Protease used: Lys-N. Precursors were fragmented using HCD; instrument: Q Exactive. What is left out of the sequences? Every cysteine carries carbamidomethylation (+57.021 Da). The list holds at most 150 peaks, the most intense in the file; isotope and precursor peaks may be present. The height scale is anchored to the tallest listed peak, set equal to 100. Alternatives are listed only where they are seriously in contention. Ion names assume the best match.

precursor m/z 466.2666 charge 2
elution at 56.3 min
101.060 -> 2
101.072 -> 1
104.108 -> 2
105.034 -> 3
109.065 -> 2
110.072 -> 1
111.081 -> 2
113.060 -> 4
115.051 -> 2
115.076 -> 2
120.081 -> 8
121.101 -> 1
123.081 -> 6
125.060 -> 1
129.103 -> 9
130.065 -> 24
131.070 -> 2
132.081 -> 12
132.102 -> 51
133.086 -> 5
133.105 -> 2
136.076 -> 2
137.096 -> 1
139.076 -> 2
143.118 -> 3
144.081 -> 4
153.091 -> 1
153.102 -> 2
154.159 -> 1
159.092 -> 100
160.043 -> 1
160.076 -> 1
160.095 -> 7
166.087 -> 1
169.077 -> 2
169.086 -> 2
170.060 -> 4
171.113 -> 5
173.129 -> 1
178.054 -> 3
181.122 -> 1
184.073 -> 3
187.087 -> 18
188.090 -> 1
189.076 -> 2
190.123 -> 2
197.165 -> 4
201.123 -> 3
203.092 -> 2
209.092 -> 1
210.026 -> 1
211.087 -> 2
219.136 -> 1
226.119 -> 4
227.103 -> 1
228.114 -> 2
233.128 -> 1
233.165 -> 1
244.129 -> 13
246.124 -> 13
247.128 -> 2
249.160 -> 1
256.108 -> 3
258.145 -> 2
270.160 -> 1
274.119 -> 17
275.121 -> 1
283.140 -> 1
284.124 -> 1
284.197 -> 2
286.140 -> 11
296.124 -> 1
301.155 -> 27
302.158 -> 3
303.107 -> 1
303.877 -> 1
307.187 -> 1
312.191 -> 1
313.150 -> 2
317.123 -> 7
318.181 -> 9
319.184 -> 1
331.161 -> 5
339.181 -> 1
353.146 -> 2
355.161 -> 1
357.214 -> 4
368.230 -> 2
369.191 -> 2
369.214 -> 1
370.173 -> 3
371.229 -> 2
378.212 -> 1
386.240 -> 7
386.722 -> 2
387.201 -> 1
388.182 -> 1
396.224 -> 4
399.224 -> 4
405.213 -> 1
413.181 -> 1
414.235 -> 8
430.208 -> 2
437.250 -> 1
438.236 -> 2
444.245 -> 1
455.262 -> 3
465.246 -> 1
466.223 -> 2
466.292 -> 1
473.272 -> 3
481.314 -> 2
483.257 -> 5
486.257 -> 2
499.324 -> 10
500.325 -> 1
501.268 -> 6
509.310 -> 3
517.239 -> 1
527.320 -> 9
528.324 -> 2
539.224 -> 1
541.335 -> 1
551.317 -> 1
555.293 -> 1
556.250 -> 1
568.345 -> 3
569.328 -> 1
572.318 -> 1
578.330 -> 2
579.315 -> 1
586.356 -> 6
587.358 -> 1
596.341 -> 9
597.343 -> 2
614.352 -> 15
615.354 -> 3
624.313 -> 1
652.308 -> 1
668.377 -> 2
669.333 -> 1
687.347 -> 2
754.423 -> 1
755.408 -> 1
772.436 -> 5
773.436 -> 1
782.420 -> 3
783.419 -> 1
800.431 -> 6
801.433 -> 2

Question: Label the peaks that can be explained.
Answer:
m/z 132.102: y1 +L
m/z 318.181: y2 +W
m/z 405.213: y3 +S
m/z 244.129: b2 +KD
m/z 301.155: b3 +G
m/z 414.235: b4 +I
m/z 527.320: b5 +L
m/z 614.352: b6 +S
m/z 800.431: b7 +W
m/z 387.201: y3-H2O
m/z 226.119: b2-H2O
m/z 227.103: b2-NH3
m/z 283.140: b3-H2O
m/z 284.124: b3-NH3
m/z 396.224: b4-H2O
m/z 509.310: b5-H2O
m/z 596.341: b6-H2O
m/z 782.420: b7-H2O
m/z 386.240: a4
m/z 499.324: a5
m/z 586.356: a6
m/z 772.436: a7
m/z 143.118: int GI-CO
m/z 171.113: int GI
m/z 173.129: int LS-CO
m/z 201.123: int LS
m/z 246.124: int SW-CO
m/z 256.108: int SW-H2O
m/z 274.119: int SW
m/z 284.197: int GIL
m/z 286.140: int DGI
m/z 371.229: int GILS
m/z 399.224: int DGIL
m/z 159.092: Imm-W
m/z 133.105: y1 isotope
m/z 160.095: Imm-W isotope
m/z 247.128: int SW-CO isotope
m/z 275.121: int SW isotope
m/z 302.158: b3 isotope
m/z 319.184: y2 isotope
m/z 500.325: a5 isotope
m/z 528.324: b5 isotope
m/z 587.358: a6 isotope
m/z 597.343: b6-H2O isotope
m/z 615.354: b6 isotope
m/z 773.436: a7 isotope
m/z 783.419: b7-H2O isotope
m/z 801.433: b7 isotope

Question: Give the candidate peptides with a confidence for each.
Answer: KDGILSWL - 99%

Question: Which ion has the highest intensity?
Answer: m/z 159.092 is assigned as Imm-W, that is, the immonium ion of tryptophan.

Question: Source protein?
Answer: Thioredoxin domain-containing protein (BOX15_Mlig030911g2, A0A267E9P4), residues 238 to 245; number of other genes with the same peptide: 5.

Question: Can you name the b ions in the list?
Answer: b2, b3, b4, b5, b6 and b7.

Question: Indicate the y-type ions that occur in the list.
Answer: y1, y2 and y3.